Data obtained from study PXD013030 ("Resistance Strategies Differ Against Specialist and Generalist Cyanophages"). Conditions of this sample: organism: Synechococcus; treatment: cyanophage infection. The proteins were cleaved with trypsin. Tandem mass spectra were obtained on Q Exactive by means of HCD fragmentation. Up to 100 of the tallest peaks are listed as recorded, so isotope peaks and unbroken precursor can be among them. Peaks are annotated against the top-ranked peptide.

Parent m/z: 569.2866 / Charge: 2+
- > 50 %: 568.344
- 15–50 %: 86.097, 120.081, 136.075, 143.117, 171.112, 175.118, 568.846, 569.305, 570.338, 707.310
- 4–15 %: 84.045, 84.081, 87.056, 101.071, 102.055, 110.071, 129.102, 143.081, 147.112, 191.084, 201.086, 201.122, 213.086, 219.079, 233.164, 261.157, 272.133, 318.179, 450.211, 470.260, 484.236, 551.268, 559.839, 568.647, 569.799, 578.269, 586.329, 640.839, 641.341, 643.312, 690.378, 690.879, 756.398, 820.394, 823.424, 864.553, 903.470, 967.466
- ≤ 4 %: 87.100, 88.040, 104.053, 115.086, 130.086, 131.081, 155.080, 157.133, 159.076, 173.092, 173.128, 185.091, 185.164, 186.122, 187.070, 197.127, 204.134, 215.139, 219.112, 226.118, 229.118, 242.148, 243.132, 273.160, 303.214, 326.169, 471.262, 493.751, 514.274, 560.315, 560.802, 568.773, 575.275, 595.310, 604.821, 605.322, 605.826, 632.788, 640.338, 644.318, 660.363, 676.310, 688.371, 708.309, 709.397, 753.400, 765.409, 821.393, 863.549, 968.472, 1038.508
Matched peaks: 175.12 (y1), 450.21 (y4), 578.27 (y5), 707.31 (y6), 820.39 (y7), 967.47 (y8), 484.24 (y8^2), 1038.51 (y9), 171.11 (b2), 318.18 (b3), 514.27 (y5-CH4SO), 643.31 (y6-CH4SO), 756.40 (y7-CH4SO), 903.47 (y8-CH4SO), 143.12 (a2), 84.05 (immonium E-H2O), 86.10 (immonium L/I), 101.07 (immonium Q), 102.06 (immonium E), 104.05 (immonium M), 120.08 (immonium F), 87.10 (immonium L/I M+1), 644.32 (y6-CH4SO M+1), 708.31 (y6 M+1), 821.39 (y7 M+1), 968.47 (y8 M+1)
Assignment: VAFLEQGAM[+15.9949]R
Assignment confidence: 0.99
Lower-ranked matches: none
Modifications: oxidation on M9
Mass error: -5.4 ppm
Intensity explained: 34%
Cleavages seen: 7 of 9
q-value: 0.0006
Neutral mass: 1136.559 Da
Termini: one end was not made by the enzyme
Order not shown by the fragments: G7-M9